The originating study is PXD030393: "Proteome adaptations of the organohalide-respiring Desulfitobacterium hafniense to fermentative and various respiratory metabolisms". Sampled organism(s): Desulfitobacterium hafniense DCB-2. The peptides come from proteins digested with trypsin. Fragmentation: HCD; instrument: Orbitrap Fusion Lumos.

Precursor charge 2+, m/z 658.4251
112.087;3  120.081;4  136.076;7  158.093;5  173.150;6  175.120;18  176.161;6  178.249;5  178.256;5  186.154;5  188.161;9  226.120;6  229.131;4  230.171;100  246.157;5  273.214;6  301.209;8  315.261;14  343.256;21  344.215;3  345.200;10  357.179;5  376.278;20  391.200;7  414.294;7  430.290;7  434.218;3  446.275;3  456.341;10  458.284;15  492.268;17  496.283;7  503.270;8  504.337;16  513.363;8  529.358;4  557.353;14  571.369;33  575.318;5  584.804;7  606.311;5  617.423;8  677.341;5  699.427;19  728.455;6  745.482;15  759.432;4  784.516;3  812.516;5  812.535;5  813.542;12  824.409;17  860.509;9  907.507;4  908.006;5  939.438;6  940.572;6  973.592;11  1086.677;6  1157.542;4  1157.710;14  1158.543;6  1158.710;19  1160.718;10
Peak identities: 230.171 -> tag ion, 315.261 -> a1, 343.256 -> b1, 357.179 -> internal LDQ, 376.278 -> y1, 456.341 -> b2, 504.337 -> y2, 571.369 -> b3, 617.423 -> y3, 699.427 -> b4, 728.455 -> y4-NH3, 745.482 -> y4, 784.516 -> a5, 812.516 -> b5, 860.509 -> y5, 940.572 -> b6, 973.592 -> y6
Leading candidate: (+229.16)-LLDQIQK(+229.16)
Match probability: 0.99
Calculated mass: 1314.8277 Da
Cleavages seen: 6 of 6
Organism: Desulfitobacterium hafniense